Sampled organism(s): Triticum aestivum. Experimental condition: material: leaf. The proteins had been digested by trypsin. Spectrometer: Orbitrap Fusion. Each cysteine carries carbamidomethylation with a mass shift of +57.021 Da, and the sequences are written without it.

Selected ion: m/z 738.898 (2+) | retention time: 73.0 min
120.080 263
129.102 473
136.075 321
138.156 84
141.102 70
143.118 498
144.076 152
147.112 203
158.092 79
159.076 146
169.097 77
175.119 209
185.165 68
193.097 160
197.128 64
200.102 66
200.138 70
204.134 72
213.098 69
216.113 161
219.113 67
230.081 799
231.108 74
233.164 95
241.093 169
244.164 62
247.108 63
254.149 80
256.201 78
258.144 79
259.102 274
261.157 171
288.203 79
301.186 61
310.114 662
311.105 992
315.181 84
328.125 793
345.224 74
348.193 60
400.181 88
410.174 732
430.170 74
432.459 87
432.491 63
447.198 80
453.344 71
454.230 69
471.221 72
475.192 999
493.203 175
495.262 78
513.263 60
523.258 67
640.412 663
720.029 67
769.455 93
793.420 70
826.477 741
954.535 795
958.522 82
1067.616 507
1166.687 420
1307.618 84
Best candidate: YM(ox)VIQGEPGVVIR
Match confidence: 0.99
Elemental formula: C66H109N17O19S
Monoisotopic mass: 1475.7806 Da
Share of listed intensity explained: 41%
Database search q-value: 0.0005
Order taken from the database: Y1-M2, P8-V11
Explained peaks:
136.075 → immonium Y
158.092 → y1-NH3
175.119 → y1
247.108 → b2-CH4SO
254.149 → internal-PGV
288.203 → y2
311.105 → b2
410.174 → b3
495.262 → a4
523.258 → b4
640.412 → y6
769.455 → y7
826.477 → y8
954.535 → y9
1067.616 → y10
1166.687 → y11